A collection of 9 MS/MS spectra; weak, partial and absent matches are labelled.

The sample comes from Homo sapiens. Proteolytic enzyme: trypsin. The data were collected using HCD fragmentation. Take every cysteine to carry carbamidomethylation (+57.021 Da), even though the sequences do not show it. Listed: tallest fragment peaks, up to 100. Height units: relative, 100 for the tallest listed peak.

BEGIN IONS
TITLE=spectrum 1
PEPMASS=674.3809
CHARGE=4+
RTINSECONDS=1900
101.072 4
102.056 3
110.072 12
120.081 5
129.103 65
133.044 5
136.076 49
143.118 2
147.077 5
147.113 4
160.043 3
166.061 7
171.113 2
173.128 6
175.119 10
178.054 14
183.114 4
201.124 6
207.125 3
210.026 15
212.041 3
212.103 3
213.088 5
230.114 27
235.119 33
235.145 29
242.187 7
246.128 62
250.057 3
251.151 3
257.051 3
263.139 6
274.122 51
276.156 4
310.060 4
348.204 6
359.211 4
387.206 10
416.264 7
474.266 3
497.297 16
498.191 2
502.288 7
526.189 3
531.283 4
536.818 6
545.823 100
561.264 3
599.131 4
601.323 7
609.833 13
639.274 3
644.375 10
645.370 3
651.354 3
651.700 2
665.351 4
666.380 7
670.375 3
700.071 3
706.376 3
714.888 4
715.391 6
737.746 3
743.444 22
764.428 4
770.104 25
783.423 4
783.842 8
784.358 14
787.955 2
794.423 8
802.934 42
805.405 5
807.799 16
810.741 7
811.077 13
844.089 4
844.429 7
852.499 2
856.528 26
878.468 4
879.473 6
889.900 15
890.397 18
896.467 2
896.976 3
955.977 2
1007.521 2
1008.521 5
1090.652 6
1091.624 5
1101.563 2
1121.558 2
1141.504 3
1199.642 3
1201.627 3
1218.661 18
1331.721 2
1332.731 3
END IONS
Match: CIIPNHEKKAGKLDPHLVLDQLR (secure, 99%)
Formula: C119H200N36O33S; Precursor mass error: +5.4 ppm
Matched peaks: 101.072 is imm. Q, 102.056 is imm. E, 110.072 is imm. H, 133.044 is a1, 175.119 is y1, 207.125 is internal PH-CO, 212.103 is internal PN, 213.088 is internal DP, 235.119 is internal PH, 242.187 is internal KL, 246.128 is a2, 251.151 is internal HL, 274.122 is b2, 348.204 is internal PHL, 359.211 is a3, 387.206 is b3, 416.264 is y3, 497.297 is y8++, 531.283 is y4, 536.818 is y9-H2O++, 545.823 is y9++, 644.375 is y5, 651.354 is b17+++, 737.746 is y19+++, 743.444 is y6, 770.104 is y20+++, 787.955 is y14++, 794.423 is b14-NH3++, 802.934 is b14++, 807.799 is y21+++, 856.528 is y7

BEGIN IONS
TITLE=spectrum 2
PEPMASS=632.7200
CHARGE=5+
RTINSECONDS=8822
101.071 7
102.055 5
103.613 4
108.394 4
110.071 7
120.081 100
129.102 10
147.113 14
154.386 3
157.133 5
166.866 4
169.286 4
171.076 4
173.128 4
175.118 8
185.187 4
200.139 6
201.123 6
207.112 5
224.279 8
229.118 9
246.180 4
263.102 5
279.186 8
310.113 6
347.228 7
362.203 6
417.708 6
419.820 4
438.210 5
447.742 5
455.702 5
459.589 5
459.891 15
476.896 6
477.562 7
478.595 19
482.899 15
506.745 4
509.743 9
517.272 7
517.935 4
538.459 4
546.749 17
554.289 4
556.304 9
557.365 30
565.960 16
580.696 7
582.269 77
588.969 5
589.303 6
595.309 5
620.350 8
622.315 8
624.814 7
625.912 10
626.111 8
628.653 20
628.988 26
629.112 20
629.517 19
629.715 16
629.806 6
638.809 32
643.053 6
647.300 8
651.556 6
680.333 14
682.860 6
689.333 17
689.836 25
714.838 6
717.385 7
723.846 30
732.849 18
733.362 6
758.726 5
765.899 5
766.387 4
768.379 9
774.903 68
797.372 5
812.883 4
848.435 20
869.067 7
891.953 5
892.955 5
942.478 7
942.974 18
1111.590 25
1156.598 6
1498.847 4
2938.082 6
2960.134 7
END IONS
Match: FDKRSEAEEAITSFN[+0.9840]GHKPPGSSEPITVK (secure, 99%)
Formula: C138H215N37O48; Precursor mass error: +3.7 ppm
Matched peaks: 102.055 is imm. E, 110.071 is imm. H, 120.081 is imm. F, 129.102 is y1-H2O, 147.113 is y1, 173.128 is internal TV-CO, 201.123 is internal TV, 246.180 is y2, 263.102 is b2, 279.186 is y5++, 310.113 is internal N[+0.9840]GH, 347.228 is y3, 417.708 is b7++, 438.210 is internal N[+0.9840]GHK, 459.589 is y13+++, 459.891 is b12+++, 478.595 is y14+++, 546.749 is b9++, 556.304 is y11++, 557.365 is y5, 565.960 is y16+++, 582.269 is b10++, 620.350 is y12++, 628.653 is y18+++, 628.988 is y18+++ M+1, 629.112 is p-H2O^5, 629.806 is b11-H2O++, 638.809 is b11++, 680.333 is b12-H2O++, 689.333 is b12++, 689.836 is b12++ M+1, 717.385 is y14++, 723.846 is b13-H2O++, 732.849 is b13++, 765.899 is y15-H2O++, 766.387 is y15-NH3++, 774.903 is y15++, 797.372 is b14-H2O++, 848.435 is y16++, 891.953 is y17++, 942.478 is y18++, 1111.590 is y11

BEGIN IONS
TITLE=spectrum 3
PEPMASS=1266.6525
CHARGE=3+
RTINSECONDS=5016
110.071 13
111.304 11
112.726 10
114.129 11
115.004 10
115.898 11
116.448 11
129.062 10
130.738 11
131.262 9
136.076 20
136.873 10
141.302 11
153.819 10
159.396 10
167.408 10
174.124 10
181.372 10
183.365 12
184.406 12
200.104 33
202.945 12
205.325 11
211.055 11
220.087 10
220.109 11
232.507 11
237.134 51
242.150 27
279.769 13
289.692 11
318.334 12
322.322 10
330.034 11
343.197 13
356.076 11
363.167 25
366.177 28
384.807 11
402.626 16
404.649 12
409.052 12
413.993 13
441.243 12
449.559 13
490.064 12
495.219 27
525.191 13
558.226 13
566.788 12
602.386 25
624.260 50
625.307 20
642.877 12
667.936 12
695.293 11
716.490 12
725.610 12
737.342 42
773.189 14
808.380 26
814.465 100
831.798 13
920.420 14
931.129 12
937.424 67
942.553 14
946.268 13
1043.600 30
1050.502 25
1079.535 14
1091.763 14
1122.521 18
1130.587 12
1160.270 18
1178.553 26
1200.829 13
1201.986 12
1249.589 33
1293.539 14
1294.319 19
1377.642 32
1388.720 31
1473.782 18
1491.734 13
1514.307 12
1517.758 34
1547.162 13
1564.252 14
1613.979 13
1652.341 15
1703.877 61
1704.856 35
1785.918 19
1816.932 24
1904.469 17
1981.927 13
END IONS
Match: VHEEEIAELQAQIQYAQISVEMDVTKPDLSAALK with an M+1 precursor (favoured, 80%)
Matched peaks: 110.071 is imm. H, 136.076 is imm. Y, 200.104 is internal QA, 237.134 is b2, 242.150 is internal LQ, 343.197 is internal LSAA, 363.167 is internal QYA, 366.177 is b3, 441.243 is internal LQAQ, 495.219 is b4, 525.191 is internal HEEE, 602.386 is y6, 624.260 is b5, 625.307 is b11++, 737.342 is b6, 808.380 is b7, 814.465 is y8, 937.424 is b8, 942.553 is y9, 1043.600 is y10, 1050.502 is b9, 1178.553 is b10, 1249.589 is b11, 1377.642 is b12, 1388.720 is y13, 1517.758 is y14, 1703.877 is y16, 1816.932 is b33-H2O++

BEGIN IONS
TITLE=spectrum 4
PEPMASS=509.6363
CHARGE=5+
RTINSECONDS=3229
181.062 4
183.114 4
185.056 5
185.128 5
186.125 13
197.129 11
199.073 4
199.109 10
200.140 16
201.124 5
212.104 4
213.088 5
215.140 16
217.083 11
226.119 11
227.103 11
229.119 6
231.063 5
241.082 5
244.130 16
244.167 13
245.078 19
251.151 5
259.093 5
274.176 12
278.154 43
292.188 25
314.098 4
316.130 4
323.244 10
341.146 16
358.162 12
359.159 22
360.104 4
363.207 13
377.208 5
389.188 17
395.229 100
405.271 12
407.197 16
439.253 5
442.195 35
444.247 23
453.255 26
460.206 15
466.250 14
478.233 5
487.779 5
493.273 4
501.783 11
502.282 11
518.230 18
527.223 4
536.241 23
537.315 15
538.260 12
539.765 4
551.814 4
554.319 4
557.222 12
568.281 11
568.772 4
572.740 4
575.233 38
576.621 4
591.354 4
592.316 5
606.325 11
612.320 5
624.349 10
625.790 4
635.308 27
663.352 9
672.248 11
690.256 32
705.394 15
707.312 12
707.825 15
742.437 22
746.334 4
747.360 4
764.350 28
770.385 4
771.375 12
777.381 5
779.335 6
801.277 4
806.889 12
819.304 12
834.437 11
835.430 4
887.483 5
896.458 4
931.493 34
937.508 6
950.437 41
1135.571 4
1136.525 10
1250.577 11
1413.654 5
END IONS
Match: KDDTDDEIAKYDGKWEVEEMK (secure, 99%)
Formula: C109H166N26O42S; Precursor mass error: +3.0 ppm
Matched peaks: 185.128 is internal IA, 186.125 is internal GK, 199.073 is internal DT-H2O, 200.140 is internal AK, 201.124 is internal EV-CO, 217.083 is internal DT, 226.119 is b2-H2O, 227.103 is b2-NH3, 229.119 is internal EV, 231.063 is internal DD, 241.082 is internal EE-H2O, 244.130 is b2, 245.078 is internal DE, 259.093 is internal EE, 278.154 is y2, 316.130 is internal WE, 341.146 is b3-H2O, 358.162 is internal DEI, 359.159 is b3, 360.104 is internal DDE, 363.207 is internal AKY, 389.188 is y3-H2O, 407.197 is y3, 442.195 is b4-H2O, 460.206 is b4, 478.233 is internal AKYD, 518.230 is y4-H2O, 536.241 is y4, 538.260 is y13+++, 539.765 is y8++, 557.222 is b5-H2O, 568.281 is y9++, 575.233 is b5, 625.790 is y10++, 635.308 is y5, 672.248 is b6-H2O, 690.256 is b6, 746.334 is y6-H2O, 764.350 is y6, 771.375 is y12++, 806.889 is y13++, 819.304 is b7, 950.437 is y7, 1250.577 is y10, 1413.654 is y11

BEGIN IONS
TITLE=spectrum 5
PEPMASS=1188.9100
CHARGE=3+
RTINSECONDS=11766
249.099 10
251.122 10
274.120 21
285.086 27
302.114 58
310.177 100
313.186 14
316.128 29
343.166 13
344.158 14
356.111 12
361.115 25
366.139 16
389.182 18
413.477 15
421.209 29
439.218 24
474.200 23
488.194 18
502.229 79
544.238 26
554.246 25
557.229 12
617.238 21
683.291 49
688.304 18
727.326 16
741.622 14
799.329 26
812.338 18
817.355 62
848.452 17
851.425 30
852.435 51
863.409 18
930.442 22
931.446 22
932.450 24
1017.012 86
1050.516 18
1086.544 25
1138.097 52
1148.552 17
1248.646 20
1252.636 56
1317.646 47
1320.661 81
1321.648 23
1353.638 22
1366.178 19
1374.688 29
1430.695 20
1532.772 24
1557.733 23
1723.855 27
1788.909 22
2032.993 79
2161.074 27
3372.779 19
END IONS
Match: TVWDWELMN[+0.9840]DIKPIWQRPSKEVEEDEYK (favoured, 70%) / TVWDWELMNDIKPIWQRPSKEVEEDEYK with an M+1 precursor (outside chance, 20%)
The extra dalton could be deamidation or an isotope peak.
Matched peaks under the best match: 274.120 is internal WD-CO, 302.114 is internal WD, 310.177 is y2, 313.186 is internal PSK, 316.128 is internal WE, 421.209 is y3-H2O, 439.218 is y3, 488.194 is internal WDW, 502.229 is b4, 544.238 is internal DWEL, 554.246 is y4, 617.238 is internal WDWE, 683.291 is y5, 688.304 is b5, 799.329 is b6-H2O, 812.338 is y6, 817.355 is b6, 863.409 is b14-NH3++, 930.442 is b7, 931.446 is b7 M+1, 932.450 is b7 M+2, 1017.012 is y16++, 1252.636 is y20++, 1366.178 is y22-NH3++, 1374.688 is y22++, 1430.695 is y23-NH3++, 2032.993 is y16, 2161.074 is y17

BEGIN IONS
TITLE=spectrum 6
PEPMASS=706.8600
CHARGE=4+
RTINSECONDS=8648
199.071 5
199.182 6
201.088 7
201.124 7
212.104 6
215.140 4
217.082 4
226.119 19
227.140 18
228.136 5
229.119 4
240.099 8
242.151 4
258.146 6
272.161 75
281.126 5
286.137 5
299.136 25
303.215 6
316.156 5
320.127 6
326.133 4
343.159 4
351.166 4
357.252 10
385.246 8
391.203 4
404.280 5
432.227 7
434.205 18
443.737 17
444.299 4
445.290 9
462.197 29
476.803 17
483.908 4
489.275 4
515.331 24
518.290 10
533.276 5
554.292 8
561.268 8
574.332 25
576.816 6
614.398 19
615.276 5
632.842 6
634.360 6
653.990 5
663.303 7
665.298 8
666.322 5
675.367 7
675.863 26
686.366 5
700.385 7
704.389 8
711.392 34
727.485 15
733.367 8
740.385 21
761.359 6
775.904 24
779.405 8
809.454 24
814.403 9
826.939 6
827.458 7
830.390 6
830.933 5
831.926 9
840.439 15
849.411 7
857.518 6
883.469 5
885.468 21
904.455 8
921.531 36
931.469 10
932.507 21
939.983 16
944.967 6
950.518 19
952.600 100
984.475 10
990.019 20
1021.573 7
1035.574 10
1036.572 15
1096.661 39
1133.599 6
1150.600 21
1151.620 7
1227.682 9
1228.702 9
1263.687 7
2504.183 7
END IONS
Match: TGLIPSN[+0.9840]YVAEQAESIDNPLHEAAKR (probable, 95%)
Formula: C122H194N34O43; Precursor mass error: +2.5 ppm
Matched peaks: 272.161 is b3, 303.215 is y2, 357.252 is a4, 385.246 is b4, 445.290 is y4, 518.290 is y9++, 574.332 is y5, 675.863 is y12++, 711.392 is y6, 740.385 is y13++, 775.904 is y14++, 830.390 is b8-NH3, 830.933 is y15-H2O++, 904.455 is y16++, 921.531 is y8, 931.469 is y17-NH3++, 1035.574 is y9, 1150.600 is y10, 1263.687 is y11

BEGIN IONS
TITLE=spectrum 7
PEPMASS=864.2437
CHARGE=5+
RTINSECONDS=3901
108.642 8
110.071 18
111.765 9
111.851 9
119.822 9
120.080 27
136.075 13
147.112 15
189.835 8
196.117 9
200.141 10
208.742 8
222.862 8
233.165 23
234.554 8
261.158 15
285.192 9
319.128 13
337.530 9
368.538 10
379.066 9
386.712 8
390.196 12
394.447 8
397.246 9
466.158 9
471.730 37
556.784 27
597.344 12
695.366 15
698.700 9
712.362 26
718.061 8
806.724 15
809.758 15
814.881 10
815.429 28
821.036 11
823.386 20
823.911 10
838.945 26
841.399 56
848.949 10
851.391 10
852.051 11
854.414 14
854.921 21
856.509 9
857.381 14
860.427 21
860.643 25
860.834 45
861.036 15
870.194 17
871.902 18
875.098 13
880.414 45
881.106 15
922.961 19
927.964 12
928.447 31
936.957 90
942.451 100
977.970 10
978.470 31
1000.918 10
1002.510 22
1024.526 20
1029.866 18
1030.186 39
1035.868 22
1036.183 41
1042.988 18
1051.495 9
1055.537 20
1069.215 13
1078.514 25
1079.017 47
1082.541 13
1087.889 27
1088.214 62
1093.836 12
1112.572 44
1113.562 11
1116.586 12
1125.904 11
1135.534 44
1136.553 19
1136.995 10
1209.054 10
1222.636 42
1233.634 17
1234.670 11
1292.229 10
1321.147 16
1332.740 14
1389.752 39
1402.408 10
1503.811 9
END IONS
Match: LFEYKEDSKLDYNNIPTVVFSHPPIGTVGLTEDEAIHK with an M+1 precursor (probable, 90%)
Formula: C197H299N47O62
Matched peaks: 110.071 is imm. H, 120.080 is imm. F, 136.075 is imm. Y, 147.112 is y1, 233.165 is a2, 261.158 is b2, 390.196 is b3, 397.246 is internal PTVV, 471.730 is y8++, 556.784 is y10++, 597.344 is y5, 712.362 is y6, 814.881 is b13-NH3++, 815.429 is y23+++, 823.386 is b13++, 838.945 is y16++, 841.399 is y7, 860.427 is p-H2O^5, 860.643 is p-NH3^5, 871.902 is b14-NH3++, 880.414 is b14++, 927.964 is b15-H2O++, 928.447 is b15-NH3++, 936.957 is b15++, 942.451 is y8, 1024.526 is y19++, 1035.868 is b27+++, 1055.537 is y9, 1087.889 is b29+++, 1088.214 is b29+++ M+1, 1112.572 is y10, 1222.636 is y23++

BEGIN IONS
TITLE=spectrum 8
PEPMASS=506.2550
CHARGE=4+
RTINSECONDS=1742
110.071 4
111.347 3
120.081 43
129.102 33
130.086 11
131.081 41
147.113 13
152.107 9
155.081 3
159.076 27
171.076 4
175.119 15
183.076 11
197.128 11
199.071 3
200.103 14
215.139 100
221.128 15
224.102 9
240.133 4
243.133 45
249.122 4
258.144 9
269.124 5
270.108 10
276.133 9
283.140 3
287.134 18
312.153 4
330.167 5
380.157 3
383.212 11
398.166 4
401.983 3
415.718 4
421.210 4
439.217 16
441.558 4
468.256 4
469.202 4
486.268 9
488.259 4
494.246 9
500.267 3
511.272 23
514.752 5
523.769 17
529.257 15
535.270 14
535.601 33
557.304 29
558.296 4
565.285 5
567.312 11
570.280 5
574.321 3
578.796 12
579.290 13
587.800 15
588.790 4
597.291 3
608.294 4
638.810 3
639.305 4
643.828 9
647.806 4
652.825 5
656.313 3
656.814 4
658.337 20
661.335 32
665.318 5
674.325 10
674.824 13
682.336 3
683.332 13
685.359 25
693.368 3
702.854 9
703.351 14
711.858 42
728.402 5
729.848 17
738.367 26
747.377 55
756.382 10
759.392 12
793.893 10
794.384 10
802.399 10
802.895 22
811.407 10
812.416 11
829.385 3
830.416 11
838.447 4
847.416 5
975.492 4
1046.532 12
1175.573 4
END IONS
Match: LESAQATFQAHRDKYEK (secure, 99%)
Formula: C88H136N26O29; Precursor mass error: -2.8 ppm
Matched peaks: 110.071 is imm. H, 120.081 is imm. F, 129.102 is y1-H2O, 130.086 is y1-NH3, 131.081 is internal SA-CO, 147.113 is y1, 159.076 is internal SA, 200.103 is internal AQ, 215.139 is a2, 221.128 is internal TF-CO, 243.133 is b2, 249.122 is internal TF, 258.144 is y2-H2O, 269.124 is internal SAQ-H2O, 276.133 is internal FQ, 287.134 is internal SAQ, 312.153 is b3-H2O, 330.167 is b3, 421.210 is y3-H2O, 439.217 is y3, 488.259 is y7++, 523.769 is y8++, 529.257 is b5, 567.312 is y4, 578.796 is y9-H2O++, 579.290 is y9-NH3++, 587.800 is y9++, 652.825 is y10-NH3++, 661.335 is y10++, 665.318 is y5-NH3, 682.336 is y5, 683.332 is b7-H2O, 702.854 is y11-H2O++, 703.351 is y11-NH3++, 711.858 is y11++, 738.367 is y12-H2O++, 747.377 is y12++, 802.399 is y13-H2O++, 802.895 is y13-NH3++, 811.407 is y13++, 838.447 is y6, 975.492 is y7, 1046.532 is y8

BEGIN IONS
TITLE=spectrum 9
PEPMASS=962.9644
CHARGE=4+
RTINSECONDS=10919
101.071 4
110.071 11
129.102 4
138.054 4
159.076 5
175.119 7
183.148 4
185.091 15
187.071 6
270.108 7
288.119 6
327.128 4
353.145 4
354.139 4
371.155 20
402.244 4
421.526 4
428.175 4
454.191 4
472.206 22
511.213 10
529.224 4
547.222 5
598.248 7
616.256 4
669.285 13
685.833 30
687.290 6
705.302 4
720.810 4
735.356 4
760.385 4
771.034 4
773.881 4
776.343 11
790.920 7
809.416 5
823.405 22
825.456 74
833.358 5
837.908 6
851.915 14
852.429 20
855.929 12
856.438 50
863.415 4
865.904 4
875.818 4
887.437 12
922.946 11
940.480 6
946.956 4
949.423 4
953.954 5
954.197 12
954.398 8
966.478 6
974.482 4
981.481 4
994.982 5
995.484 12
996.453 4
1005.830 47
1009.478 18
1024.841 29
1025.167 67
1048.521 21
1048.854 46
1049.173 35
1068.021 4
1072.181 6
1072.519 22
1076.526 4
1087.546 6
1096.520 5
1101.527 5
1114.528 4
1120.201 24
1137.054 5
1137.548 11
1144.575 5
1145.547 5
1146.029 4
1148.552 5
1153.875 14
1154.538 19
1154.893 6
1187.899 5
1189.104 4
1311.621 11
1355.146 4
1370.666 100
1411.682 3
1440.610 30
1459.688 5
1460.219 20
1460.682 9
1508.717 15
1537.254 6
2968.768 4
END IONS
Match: ADTTTGSAAGPPLSEDDKLQ[+0.9840]GAASHVPEGFDPTGPAGLGR (secure, 98%)
Formula: C163H254N46O62; Precursor mass error: +3.8 ppm
Matched peaks: 110.071 is imm. H, 159.076 is a2, 175.119 is y1, 187.071 is b2, 270.108 is b3-H2O, 288.119 is b3, 371.155 is b4-H2O, 402.244 is y4, 472.206 is b5-H2O, 529.224 is b6-H2O, 616.256 is b7-H2O, 685.833 is y14++, 687.290 is b8-H2O, 705.302 is b8, 776.343 is b9, 825.456 is y9, 833.358 is b10, 940.480 is y10, 946.956 is y20++, 1025.167 is y31+++, 1048.854 is y32+++, 1068.021 is y22++, 1072.519 is y33+++, 1087.546 is y11, 1101.527 is y34+++, 1144.575 is y12, 1187.899 is y37+++, 1311.621 is y26++, 1355.146 is y27++, 1370.666 is y14, 1411.682 is y28++, 1460.219 is y29++, 1508.717 is y30++, 1537.254 is y31++